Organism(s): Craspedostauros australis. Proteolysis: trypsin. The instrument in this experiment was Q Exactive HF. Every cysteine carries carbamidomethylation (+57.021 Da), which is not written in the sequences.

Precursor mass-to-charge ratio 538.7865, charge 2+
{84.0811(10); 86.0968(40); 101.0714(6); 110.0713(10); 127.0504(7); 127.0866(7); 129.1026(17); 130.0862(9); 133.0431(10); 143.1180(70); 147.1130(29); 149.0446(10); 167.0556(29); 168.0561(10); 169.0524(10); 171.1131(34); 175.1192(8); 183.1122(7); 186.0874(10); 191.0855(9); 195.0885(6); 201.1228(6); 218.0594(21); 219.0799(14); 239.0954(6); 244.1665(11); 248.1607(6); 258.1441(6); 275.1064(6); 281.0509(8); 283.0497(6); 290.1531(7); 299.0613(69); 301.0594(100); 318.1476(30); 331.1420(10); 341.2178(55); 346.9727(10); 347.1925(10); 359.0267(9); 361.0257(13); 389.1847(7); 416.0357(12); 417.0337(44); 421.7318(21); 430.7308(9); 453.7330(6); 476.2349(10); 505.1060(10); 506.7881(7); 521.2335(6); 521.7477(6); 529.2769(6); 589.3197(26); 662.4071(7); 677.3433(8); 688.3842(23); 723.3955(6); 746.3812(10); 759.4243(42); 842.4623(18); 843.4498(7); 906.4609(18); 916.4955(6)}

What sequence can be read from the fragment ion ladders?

In neutral form, the 2+ precursor at m/z 538.7865 has a mass of 1075.558 Da.

Here is the y series, read from the C-terminus and starting from water plus a proton (19.018):
y1 147.1130: +128.0952 = K
y3 347.1925: +200.0795 = a gap that fits A + E (order open)
y4 476.2349: +129.0424 = E
y5 589.3197: +113.0848 = L/I
y6 688.3842: +99.0645 = V
y7 759.4243: +71.0401 = A
y8 906.4609: +147.0366 = M(+15.99)
From the end of the y ladder to the whole peptide (MH+): 170.10 = a gap that fits A + V, or G + L/I (order open)

The b ions, taken from the N-terminus, build up from a proton (1.007):
b2 171.1131: +170.1058 = a gap that fits A + V, or G + L/I (order open)
b3 318.1476: +147.0345 = M(+15.99)
b4 389.1847: +71.0371 = A

That gives (170.1058 Da)M[Oxidation]AVLE(200.0795 Da)K; these steps do not settle the rest. L is written for L/I.

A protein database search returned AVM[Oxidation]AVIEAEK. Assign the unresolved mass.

170.1058 Da is AV, whose residues add up to 170.106.
200.0795 Da is AE, whose residues add up to 200.080.
Its calculated mass is 1075.558 Da, and the precursor gives 1075.558.

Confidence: very strong
Ion assignments:
  147.1130 y1
  347.1925 y3
  476.2349 y4
  589.3197 y5
  688.3842 y6
  759.4243 y7
  906.4609 y8
  453.7330 y8^2
  171.1131 b2
  318.1476 b3
  389.1847 b4
  129.1026 y1-H2O
  130.0862 y1-NH3
  258.1441 y2-H2O
  842.4623 y8-CH4SO
  421.7318 y8-CH4SO^2
  143.1180 a2
  290.1531 a3
  506.7881 prec-CH4SO^2
  84.0811 imm. K-NH3
  86.0968 imm. L/I